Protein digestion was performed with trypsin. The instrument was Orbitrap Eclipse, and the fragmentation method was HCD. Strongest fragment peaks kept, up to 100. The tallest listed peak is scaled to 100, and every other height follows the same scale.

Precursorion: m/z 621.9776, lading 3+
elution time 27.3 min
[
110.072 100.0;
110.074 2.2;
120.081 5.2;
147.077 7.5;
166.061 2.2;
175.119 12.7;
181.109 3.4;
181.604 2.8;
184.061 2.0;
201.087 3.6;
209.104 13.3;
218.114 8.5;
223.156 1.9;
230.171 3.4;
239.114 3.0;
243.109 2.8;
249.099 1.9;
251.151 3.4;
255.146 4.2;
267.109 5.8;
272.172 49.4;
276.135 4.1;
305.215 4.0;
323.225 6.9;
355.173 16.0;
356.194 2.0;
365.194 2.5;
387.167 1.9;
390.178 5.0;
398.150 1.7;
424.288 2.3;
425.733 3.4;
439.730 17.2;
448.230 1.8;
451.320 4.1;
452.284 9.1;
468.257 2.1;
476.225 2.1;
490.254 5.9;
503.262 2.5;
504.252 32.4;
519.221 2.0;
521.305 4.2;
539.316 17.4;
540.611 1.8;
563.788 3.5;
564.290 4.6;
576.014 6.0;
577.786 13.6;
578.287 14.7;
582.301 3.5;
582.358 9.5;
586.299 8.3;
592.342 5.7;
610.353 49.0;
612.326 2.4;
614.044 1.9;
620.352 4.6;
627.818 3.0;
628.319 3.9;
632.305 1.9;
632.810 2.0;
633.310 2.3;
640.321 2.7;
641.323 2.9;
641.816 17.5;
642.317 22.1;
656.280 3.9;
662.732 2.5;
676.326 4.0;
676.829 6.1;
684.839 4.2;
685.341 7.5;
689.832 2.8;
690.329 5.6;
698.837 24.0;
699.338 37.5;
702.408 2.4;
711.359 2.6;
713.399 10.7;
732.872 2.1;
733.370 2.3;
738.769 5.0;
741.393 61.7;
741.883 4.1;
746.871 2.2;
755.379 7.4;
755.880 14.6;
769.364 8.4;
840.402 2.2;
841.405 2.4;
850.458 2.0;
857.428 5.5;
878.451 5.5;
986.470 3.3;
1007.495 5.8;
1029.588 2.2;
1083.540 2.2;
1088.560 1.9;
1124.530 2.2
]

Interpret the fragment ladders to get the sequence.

The precursor sits at m/z 621.9776 with charge 3+, so the neutral mass is 1862.911 Da.

Series: y; read from: C-terminus; start: water plus a proton (19.018):
y1 147.077: +128.059 = Q
y2 218.114: +71.037 = A
y3 355.173: +137.059 = H
y4 468.257: +113.084 = L/I
y5 582.301: +114.044 = N
y7 857.428: +275.127 = a gap consistent with F + Q
y8 986.470: +129.042 = E
Mass difference, last y ion to MH+: 877.45 = a gap, left open

The b series goes from the N-terminus, and its starting value is a proton (1.007):
b1 452.284: +451.277 = F with the terminal +304.21
b2 539.316: +87.032 = S
b3 610.353: +71.037 = A
b4 741.393: +131.040 = M
b5 878.451: +137.058 = H
b6 1007.495: +129.044 = E

Result: [+304.2071]-FSAMHE<275.127>NLHAQ, incomplete where a mass is shown. Read L as L or I.

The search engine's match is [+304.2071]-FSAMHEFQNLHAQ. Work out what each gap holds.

275.127: FQ, 275.127 by calculation
The whole peptide comes to 1862.906 Da, against 1862.911 measured.

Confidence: 0.99
Peak identities: imm(H) (110.072); imm(F) (120.081); y1 (147.077); int. HA-CO (181.109); y2-NH3 (201.087); int. HA (209.104); y2 (218.114); int. LH-CO (223.156); int. HE-CO (239.114); int. QN (243.109); int. HE-H2O (249.099); int. LH (251.151); int. HE (267.109); int. FQ (276.135); whole tag (305.215); y3 (355.173); int. QNL (356.194); int. NLH (365.194); int. FQN (390.178); int. MHE (398.150); a1 (424.288); b5(2+) (439.730); b1 (452.284); y4 (468.257); int. FQNL (503.262); b6(2+) (504.252); int. EFQN (519.221); b2-H2O (521.305); b2 (539.316); b7(2+) (577.786); b7(2+) isotope (578.287); y5 (582.301); a3 (582.358); b3-H2O (592.342); b3 (610.353); b8-H2O(2+) (632.810); b8-H2O(2+) isotope (633.310); b8(2+) (641.816); b8(2+) isotope (642.317); b9-H2O(2+) (689.832); b9-NH3(2+) (690.329); b9(2+) (698.837); b9(2+) isotope (699.338); a4 (713.399); b4 (741.393); b10-NH3(2+) (746.871); b10(2+) (755.379); y7-NH3 (840.402); y7-NH3 isotope (841.405); a5 (850.458); y7 (857.428); b5 (878.451); y8 (986.470); b6 (1007.495)